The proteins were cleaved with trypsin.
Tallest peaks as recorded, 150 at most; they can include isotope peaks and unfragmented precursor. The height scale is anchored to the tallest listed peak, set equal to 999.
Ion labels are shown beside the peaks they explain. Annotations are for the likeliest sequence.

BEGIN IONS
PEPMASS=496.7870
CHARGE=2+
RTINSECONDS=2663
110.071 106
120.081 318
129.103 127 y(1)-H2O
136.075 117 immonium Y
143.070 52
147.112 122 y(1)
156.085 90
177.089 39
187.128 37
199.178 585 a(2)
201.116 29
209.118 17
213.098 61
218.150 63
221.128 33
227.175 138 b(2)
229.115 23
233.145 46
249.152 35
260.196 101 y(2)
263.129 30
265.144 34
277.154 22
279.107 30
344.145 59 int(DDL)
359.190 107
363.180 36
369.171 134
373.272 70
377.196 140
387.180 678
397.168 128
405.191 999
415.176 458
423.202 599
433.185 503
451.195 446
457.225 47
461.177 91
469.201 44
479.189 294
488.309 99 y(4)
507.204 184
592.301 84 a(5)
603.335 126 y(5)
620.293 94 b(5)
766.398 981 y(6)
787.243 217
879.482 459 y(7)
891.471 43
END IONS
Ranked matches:
- ILYDDLLK [almost certain, 99%]
Matched intensity: 33%
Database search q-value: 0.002
Precursor neutral mass: 991.559 Da
Order taken from the database: none